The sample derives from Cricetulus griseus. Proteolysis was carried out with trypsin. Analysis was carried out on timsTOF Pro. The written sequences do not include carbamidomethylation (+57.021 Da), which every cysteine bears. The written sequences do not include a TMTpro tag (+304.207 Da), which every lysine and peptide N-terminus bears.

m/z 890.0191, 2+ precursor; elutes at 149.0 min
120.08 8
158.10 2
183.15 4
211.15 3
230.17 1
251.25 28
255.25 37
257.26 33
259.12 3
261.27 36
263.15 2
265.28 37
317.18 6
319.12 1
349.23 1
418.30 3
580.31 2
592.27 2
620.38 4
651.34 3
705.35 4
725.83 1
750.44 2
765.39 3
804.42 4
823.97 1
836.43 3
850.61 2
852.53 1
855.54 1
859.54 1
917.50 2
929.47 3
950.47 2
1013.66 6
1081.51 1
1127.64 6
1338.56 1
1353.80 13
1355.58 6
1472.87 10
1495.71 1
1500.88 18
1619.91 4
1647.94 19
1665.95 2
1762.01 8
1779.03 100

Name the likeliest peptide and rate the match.
1) IKYPENFFL | 99%

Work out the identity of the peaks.
120.08 is immonium F | 418.30 is b1 | 620.38 is b5²⁺ | 1013.66 is b3 | 1353.80 is b6 | 1472.87 is a7 | 1500.88 is b7 | 1647.94 is b8 | 1779.03 is precursor

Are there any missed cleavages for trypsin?
1 found, after K2.

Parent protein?
Serine/threonine-protein phosphatase (I79_004269, G3H298), residues 106 to 114; it is shared, with other genes numbering 5.

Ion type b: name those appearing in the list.
b1, b3, b5, b6, b7 and b8.

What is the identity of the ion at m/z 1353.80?
m/z 1353.80 is identified as b6, representing the first 6 residues (IKYPEN), charge 1+.